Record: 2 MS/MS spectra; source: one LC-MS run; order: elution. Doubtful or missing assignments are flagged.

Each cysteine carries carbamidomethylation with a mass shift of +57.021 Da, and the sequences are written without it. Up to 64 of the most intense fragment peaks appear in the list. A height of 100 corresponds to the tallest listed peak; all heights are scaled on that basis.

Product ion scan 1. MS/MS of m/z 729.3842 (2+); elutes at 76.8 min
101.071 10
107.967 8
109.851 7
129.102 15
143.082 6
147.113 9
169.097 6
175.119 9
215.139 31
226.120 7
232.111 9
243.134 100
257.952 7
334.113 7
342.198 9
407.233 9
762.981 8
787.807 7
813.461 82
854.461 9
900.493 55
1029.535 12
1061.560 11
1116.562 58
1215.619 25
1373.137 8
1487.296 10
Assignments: y1 147.113, y9 1116.562, y10 1215.619, b2 243.134, b3 342.198, y1-H2O 129.102, a2 215.139, Q immonium 101.071
Rank 1: LEVEGQEQERIK (moderate)

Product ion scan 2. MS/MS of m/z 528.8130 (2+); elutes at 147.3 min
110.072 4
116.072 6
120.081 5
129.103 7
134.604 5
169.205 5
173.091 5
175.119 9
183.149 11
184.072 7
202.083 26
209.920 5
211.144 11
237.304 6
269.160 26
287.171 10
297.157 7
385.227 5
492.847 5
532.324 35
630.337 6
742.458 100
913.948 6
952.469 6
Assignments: y1 175.119, y4 532.324, y6 742.458, b3 202.083, b3-H2O 184.072, b4-H2O 297.157, int. LP-CO 183.149, int. LP 211.144, F immonium 120.081
Rank 1: GGSLPLPFLR (moderate)

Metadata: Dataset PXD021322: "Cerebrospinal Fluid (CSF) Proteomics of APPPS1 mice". Taxon: Mus musculus. The study explores proteome changes in the cerebrospinal fluid of APPPS1 transgenic mice, a model of β-amyloidosis, across age and disease. The aim is to relate cerebrospinal fluid protein changes to disease-state microglia signatures. Recorded for this sample: material: cerebrospinal fluid; time: adult. The digestion used trypsin. Tandem mass spectra were obtained on Q Exactive by means of HCD fragmentation.